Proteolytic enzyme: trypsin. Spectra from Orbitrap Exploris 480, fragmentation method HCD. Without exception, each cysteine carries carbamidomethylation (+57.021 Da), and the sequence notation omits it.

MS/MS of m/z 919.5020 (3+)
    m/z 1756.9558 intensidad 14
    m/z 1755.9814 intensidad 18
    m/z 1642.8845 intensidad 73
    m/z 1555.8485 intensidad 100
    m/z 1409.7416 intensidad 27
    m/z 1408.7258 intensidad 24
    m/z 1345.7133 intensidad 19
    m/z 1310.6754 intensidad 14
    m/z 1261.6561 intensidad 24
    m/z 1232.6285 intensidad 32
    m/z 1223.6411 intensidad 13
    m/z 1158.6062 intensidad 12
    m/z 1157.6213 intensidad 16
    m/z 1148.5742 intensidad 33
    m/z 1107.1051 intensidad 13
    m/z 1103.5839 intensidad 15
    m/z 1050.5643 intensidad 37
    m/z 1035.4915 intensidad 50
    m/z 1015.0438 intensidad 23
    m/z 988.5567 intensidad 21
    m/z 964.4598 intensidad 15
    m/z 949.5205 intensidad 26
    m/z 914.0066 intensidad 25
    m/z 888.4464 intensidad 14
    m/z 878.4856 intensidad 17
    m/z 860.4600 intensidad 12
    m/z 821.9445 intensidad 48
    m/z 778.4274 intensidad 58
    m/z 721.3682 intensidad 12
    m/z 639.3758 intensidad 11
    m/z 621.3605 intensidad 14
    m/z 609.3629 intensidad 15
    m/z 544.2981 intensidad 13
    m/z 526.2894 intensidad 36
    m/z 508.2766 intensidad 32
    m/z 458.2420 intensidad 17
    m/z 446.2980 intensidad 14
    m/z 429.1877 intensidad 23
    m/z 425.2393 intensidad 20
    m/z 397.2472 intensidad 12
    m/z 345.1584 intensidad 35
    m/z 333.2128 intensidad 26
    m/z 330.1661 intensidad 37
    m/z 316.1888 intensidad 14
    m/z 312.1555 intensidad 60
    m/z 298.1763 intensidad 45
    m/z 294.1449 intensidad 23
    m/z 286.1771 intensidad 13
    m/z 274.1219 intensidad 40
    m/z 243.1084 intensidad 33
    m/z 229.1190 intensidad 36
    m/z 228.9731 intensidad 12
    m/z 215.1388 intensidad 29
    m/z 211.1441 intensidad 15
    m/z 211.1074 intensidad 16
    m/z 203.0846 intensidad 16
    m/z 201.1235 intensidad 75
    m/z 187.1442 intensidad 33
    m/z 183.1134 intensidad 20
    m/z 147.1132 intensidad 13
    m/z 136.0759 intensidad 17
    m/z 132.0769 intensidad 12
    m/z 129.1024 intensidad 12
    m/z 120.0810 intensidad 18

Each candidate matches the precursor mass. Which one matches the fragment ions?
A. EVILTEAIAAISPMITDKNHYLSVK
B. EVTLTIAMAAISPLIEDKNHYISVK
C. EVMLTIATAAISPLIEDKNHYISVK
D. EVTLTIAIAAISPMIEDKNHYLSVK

EVTLTIAMAAISPLIEDKNHYISVK, listed as B. Matching b and y ions: 8 for A, 24 for B, 18 for C and 16 for D.

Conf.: 99%
Interpreted peaks: {"y13": 1555.85, "a2": 201.12, "y14": 1642.88, "b3-18": 312.16, "y13^2": 778.43, "y14^2": 821.94, "internal ISP": 298.18, "internal AMA": 274.12, "y19^2": 1050.56, "b3": 330.17, "b5-18": 526.29, "b2": 229.12, "internal AMAA": 345.16, "y10": 1232.63, "y4-17^2": 215.14, "y3": 333.21, "y17^2": 949.52, "y16^2": 914.01, "y18^2": 1015.04, "y8": 988.56, "b4-18": 425.24, "y11": 1345.71, "y15": 1755.98, "imm. Y": 136.08, "y15^2": 878.49, "y21^2": 1157.62, "internal AM": 203.08, "b2-18": 211.11, "internal PL": 211.14, "y5": 609.36, "y9": 1103.58, "y3-17": 316.19, "y4": 446.30, "y20^2": 1107.11, "internal TIA": 286.18, "b5": 544.30, "y1": 147.11, "y1-18": 129.10, "y7": 860.46, "b6-18": 639.38}
Another precursor seems to contribute: NQWFLIAQDSMSLAGR (2+, m/z 918.96): b2 243.11, b3 429.19, y7 721.37, y10 1035.49, y11 1148.57, y12 1261.66, y13 1408.73